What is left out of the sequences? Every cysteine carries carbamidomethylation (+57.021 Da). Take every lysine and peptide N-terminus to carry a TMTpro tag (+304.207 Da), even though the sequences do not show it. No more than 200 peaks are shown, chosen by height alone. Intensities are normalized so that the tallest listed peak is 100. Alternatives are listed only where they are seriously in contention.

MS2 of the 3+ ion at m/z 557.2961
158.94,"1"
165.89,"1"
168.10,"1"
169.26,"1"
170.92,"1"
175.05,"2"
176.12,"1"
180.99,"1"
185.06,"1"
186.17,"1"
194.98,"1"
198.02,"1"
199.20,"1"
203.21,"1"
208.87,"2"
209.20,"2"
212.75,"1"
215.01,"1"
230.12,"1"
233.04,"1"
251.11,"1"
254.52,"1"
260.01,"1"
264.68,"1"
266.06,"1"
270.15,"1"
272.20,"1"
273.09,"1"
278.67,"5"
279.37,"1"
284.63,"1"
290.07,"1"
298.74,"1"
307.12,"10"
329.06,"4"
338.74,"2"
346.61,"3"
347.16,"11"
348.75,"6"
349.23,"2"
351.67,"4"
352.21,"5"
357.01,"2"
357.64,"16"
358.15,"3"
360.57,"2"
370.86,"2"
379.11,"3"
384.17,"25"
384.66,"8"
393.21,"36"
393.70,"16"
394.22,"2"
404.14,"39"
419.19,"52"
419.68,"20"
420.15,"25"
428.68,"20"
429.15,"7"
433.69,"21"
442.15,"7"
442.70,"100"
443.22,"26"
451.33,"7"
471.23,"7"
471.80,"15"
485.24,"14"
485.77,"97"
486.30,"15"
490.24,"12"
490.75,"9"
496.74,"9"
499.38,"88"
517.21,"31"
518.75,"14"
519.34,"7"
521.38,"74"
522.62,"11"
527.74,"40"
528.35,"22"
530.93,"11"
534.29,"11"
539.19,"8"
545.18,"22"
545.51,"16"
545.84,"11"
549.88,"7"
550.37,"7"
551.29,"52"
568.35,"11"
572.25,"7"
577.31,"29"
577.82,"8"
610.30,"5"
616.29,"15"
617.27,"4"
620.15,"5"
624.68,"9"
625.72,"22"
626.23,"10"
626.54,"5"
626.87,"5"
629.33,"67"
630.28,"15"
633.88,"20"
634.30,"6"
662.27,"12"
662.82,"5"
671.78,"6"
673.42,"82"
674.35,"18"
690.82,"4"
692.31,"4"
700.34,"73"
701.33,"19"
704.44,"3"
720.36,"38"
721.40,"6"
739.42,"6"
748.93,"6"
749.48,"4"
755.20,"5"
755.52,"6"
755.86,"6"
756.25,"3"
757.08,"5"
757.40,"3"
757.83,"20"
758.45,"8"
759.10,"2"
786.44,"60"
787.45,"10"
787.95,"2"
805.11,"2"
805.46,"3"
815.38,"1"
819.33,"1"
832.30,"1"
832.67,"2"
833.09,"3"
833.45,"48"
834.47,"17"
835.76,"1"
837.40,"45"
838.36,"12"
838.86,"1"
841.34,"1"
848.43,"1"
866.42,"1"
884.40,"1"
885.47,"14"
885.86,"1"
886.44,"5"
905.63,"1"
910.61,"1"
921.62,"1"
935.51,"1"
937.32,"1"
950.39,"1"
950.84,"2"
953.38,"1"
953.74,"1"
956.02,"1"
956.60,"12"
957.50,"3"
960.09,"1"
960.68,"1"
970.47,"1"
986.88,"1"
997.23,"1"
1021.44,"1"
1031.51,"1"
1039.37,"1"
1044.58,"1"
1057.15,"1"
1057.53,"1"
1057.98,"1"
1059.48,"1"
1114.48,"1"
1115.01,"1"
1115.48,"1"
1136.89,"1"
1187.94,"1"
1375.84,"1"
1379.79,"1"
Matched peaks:
471.23,y5
572.25,y6
629.33,y7
700.34,y8
837.40,y9
419.19,y9++
625.72,y12++
534.29,b2
720.36,b3
833.45,b4
485.77,b5++
521.38,b6++
549.88,b7++
517.21,b2-NH3
692.31,a3
805.46,a4
551.29,parent-H2O+++
630.28,y7 M+1
701.33,y8 M+1
721.40,b3 M+1
834.47,b4 M+1
838.36,y9 M+1
Proposed sequence: DNWLHAGTAAGPR, probability 0.99
Modified residues: only the fixed ones
Precursor mass error: +0.5 ppm
Explained intensity: 36%
Bond coverage: 8 of 12
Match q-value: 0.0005
From protein: Peptidase S8 and S53, subtilisin, kexin, sedolisin (KY5_6385, A0A291QIX2)
Organism: Streptomyces formicae
Neutral mass: 1668.866 Da
Residues whose order the peaks leave open: A9-R13

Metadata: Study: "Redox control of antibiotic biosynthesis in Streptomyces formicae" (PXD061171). Taxon: Streptomyces formicae. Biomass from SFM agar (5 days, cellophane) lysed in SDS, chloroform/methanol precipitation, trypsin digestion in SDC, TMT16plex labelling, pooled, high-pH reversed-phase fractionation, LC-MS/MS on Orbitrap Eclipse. Recorded for this sample: material: whole-cell biomass; medium: SFM agar; time: 5 days growth. Proteolytic enzyme: trypsin. MS/MS on Orbitrap Eclipse, fragmentation by CID. Expect fragment mass errors of up to 0.5 m/z.